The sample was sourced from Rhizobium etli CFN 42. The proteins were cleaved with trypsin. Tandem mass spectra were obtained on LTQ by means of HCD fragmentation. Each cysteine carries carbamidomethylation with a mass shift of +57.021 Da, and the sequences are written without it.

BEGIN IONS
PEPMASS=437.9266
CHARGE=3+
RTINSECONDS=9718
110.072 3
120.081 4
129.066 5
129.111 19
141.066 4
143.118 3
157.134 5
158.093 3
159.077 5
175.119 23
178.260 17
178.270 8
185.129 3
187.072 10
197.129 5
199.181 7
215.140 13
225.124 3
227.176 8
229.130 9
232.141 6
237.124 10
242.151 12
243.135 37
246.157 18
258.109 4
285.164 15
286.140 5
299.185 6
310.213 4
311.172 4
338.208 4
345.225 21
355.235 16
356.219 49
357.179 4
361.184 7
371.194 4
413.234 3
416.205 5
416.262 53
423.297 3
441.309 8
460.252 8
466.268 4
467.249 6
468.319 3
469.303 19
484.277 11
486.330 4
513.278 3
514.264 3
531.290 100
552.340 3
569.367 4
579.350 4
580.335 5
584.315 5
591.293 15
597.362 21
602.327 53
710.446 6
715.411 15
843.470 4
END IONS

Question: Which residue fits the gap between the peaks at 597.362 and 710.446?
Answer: Measured gap 113.084 versus residue mass 113.084: a match to leucine or isoleucine (L/I).

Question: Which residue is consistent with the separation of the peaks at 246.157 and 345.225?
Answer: The gap equals 99.068 and corresponds to valine (V), which has a residue mass of 99.068.

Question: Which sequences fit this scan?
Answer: LELLQIADAVAR
ID confidence: 99%

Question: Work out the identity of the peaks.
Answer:
  157.134 int(IA-CO)
  158.093 y1-NH3
  159.077 int(AD-CO)
  175.119 y1
  185.129 int(IA)
  187.072 int(AD)
  199.181 int(LL-CO)
  215.140 a2
  225.124 b2-H2O
  227.176 int(LL)
  229.130 y2-NH3
  242.151 int(LQ)
  243.135 b2
  246.157 y2
  258.109 int(ADA)
  286.140 int(DAV)
  338.208 b3-H2O
  345.225 y3
  355.235 int(LLQ)
  356.219 b3
  357.179 int(ADAV)
  371.194 int(IADA)
  413.234 y8-H2O²⁺
  416.262 y4
  441.309 a4
  468.319 int(LLQI)
  469.303 b4
  484.277 int(ELLQ)
  513.278 y5-H2O
  514.264 y5-NH3
  531.290 y5
  569.367 a5
  579.350 b5-H2O
  580.335 b5-NH3
  584.315 y6-H2O
  597.362 b5
  602.327 y6
  710.446 b6
  715.411 y7
  843.470 y8